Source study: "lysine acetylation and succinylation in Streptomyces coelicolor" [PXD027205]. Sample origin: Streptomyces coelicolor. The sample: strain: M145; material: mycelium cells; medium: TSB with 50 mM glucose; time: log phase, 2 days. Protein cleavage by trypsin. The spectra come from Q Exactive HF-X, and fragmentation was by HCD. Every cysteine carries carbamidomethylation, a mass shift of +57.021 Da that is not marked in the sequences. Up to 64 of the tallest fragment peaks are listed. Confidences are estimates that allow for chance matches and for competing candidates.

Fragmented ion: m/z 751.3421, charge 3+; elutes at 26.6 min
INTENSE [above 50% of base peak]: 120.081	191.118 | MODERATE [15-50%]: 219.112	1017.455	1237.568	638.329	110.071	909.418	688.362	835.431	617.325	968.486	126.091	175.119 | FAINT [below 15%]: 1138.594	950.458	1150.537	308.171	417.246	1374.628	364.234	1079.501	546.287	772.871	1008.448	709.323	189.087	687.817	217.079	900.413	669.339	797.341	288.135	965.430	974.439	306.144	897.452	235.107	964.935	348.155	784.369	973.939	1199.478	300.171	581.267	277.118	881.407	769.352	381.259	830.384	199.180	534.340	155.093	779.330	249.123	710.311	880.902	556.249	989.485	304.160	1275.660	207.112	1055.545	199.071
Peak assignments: [(175.119, "y1"), (304.160, "y2"), (417.246, "y3"), (546.287, "y4"), (617.325, "y5"), (688.362, "y6"), (835.431, "y7"), (950.458, "y8"), (1079.501, "y9"), (1150.537, "y10"), (1237.568, "y11"), (1374.628, "y12"), (687.817, "y12^2"), (772.871, "y13^2"), (830.384, "y14^2"), (880.902, "y15^2"), (909.418, "y16^2"), (973.939, "y17^2"), (1017.455, "y18^2"), (219.112, "b2"), (306.144, "b3"), (900.413, "y16-H2O^2"), (964.935, "y17-H2O^2"), (965.430, "y17-NH3^2"), (1008.448, "y18-H2O^2"), (288.135, "b3-H2O"), (191.118, "a2"), (207.112, "internal-FS-CO"), (235.107, "internal-FS"), (308.171, "internal-K[+42.0106]H"), (110.071, "H immonium"), (120.081, "F immonium"), (126.091, "K(ac)-NH3 immonium"), (881.407, "y15^2+i"), (974.439, "y17^2+i")]
Candidates:
* AFSEGTDK[+42.0106]HSAEDFAAELER (near certain, 99%)
Formula: C96H142N26O37
Explained intensity: 76%
Protein match: Protease (SCO5838, O50512)
Order not shown by the fragments: A1-F2